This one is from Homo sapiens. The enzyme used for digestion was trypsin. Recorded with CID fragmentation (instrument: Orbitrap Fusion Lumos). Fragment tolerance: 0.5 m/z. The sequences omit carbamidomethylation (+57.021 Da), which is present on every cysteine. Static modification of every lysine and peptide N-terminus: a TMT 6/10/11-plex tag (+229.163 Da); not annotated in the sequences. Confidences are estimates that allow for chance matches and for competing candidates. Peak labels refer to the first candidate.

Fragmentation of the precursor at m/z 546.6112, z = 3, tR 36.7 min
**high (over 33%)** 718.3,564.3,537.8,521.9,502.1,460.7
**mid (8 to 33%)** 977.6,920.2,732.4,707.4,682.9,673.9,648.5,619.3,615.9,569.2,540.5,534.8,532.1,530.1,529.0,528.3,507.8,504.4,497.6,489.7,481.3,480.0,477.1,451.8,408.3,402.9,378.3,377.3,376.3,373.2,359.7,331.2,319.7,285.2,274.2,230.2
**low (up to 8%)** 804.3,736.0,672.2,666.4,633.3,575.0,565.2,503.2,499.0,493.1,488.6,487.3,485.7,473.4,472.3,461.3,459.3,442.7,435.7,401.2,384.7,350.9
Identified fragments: y(2)+ +VR = 274.2; y(3)+ +V = 373.2; y(4)+ +V = 472.3; y(5)+ +P = 569.2; y(5)++ = 285.2; y(8)+ +PSS[+79.9663] = 920.2; y(8)++ = 460.7; y(9)+ +G = 977.6; y(10)++ +P = 537.8; y(11)++ +Y = 619.3; b(2)+ +GN = 401.2; b(3)+ +Y = 564.3; b(5)+ +PG = 718.3; b(6)++ +P = 408.3; b(11)++ = 682.9; b(12)++ +V = 732.4; y(6)-H3PO4++ = 319.7; b(7)-H2O++ = 442.7; b(9)-H3PO4++ = 534.8; b(9)-H2O++ = 575.0; b(11)-H2O++ = 673.9; y(6)-H2O++ or b(5)++ = 359.7; b(7)++ or y(8)-H2O++ = 451.8; b(3)+ 13C = 565.2
Proposed sequence: GNYPGPSS[+79.9663]PVVVR - very likely, 95%
Modifications: phosphorylation on S8
Precursor mass error: -3.6 ppm
Cleavages seen: 10 of 12
From protein: Unconventional myosin-IXa (MYO9A, B2RTY4)
Protein positions: 2287-2299
Order taken from the database: G1-N2, S7-S8